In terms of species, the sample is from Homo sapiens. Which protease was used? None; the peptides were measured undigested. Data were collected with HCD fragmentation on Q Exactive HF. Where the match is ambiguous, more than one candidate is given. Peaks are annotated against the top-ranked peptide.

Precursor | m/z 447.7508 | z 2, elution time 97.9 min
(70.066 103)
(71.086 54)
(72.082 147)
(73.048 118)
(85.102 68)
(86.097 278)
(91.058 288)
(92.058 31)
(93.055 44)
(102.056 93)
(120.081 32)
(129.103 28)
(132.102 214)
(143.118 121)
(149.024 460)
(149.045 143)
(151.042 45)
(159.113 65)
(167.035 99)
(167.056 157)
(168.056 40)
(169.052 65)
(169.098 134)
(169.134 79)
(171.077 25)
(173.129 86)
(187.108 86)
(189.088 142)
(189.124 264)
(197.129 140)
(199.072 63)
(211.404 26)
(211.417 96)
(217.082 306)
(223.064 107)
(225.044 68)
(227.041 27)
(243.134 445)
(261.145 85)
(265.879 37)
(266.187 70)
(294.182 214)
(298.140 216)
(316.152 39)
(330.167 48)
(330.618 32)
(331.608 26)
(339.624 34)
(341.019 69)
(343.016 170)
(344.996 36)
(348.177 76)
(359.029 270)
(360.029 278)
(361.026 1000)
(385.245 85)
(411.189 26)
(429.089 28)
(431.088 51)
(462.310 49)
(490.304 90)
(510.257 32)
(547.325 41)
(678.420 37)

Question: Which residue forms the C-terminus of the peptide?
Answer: It is leucine or isoleucine (L/I).

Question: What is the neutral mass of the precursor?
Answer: Evaluating 2 × (m/z − 1.00728) gives 893.487 Da.

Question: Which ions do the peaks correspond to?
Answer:
mz,ion
132.102,y1
189.124,y2
385.245,y4
678.420,y7
217.082,b2
411.189,b4
510.257,b5
199.072,b2-H2O
189.088,a2
294.182,int. PPV
490.304,int. PPVPV
547.325,int. PPVPVG
70.066,imm P
72.082,imm V
86.097,imm L/I
102.056,imm E

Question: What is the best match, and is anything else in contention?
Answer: SEPPVPVGL - 0.99

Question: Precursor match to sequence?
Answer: That is an error of +1.4 ppm, since the calculated m/z is 447.7502.

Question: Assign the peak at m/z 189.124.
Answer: mz=189.124; ion=y2; description=the last 2 residues (GL), charge 1+